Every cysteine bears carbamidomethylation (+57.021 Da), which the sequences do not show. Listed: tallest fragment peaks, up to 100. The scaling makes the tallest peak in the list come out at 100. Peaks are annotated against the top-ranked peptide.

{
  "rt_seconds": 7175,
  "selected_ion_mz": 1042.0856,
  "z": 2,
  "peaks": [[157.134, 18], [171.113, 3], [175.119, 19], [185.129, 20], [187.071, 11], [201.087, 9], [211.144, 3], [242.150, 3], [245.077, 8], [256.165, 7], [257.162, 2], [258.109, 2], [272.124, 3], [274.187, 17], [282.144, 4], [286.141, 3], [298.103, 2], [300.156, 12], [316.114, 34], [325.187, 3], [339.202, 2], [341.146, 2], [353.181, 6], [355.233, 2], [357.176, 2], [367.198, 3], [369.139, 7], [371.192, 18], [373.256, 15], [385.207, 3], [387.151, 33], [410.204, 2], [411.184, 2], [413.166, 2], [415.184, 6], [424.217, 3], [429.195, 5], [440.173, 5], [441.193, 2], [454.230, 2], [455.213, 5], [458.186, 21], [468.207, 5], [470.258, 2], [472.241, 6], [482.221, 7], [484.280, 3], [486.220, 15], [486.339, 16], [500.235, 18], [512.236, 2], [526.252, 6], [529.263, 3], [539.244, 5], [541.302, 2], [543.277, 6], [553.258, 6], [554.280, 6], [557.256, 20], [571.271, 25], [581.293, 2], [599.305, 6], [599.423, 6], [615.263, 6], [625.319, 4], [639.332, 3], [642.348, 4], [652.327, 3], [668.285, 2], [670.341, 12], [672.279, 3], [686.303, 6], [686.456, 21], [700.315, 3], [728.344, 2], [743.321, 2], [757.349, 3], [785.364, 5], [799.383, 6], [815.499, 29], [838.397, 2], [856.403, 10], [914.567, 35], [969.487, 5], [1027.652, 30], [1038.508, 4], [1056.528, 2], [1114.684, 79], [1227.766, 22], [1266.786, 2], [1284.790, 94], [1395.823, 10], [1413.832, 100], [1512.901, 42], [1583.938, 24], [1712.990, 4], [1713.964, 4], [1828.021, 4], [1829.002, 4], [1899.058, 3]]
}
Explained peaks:
175.119 y1 +R
274.187 y2 +V
373.256 y3 +V
486.339 y4 +L
599.423 y5 +I
686.456 y6 +S
815.499 y7 +E
914.567 y8 +V
1027.652 y9 +L
1114.684 y10 +S
1227.766 y11 +L
1284.790 y12 +G
1413.832 y13 +E
1512.901 y14 +V
1583.938 y15 +A
1712.990 y16 +E
1828.021 y17 +D
1899.058 y18 +A
185.129 b2 +AI
256.165 b3 +A
371.192 b4 +D
500.235 b5 +E
571.271 b6 +A
670.341 b7 +V
799.383 b8 +E
856.403 b9 +G
969.487 b10 +L
1056.528 b11 +S
257.162 y2-NH3
1266.786 y12-H2O
1395.823 y13-H2O
353.181 b4-H2O
482.221 b5-H2O
553.258 b6-H2O
652.327 b7-H2O
838.397 b9-H2O
1038.508 b11-H2O
157.134 a2
472.241 a5
543.277 a6
642.348 a7
171.113 int AV
187.071 int AD
201.087 int EA
245.077 int DE
286.141 int VEG
298.103 int ADE-H2O
300.156 int IAD
316.114 int ADE
357.176 int AVEG
387.151 int ADEA
415.184 int DEAV
429.195 int IADE
Putative peptide: AIADEAVEGLSLVESILVVR
Match confidence: 0.99
Modifications: none | Molecular formula: C92H159N23O31 | Error: -0.3 ppm | Matched intensity: 81% | Protein's organism: Myxococcus xanthus | Order taken from the database: A1-I2

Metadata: Sampled organism(s): Myxococcus xanthus DK 1622. Protease: trypsin. Source instrument: Q Exactive.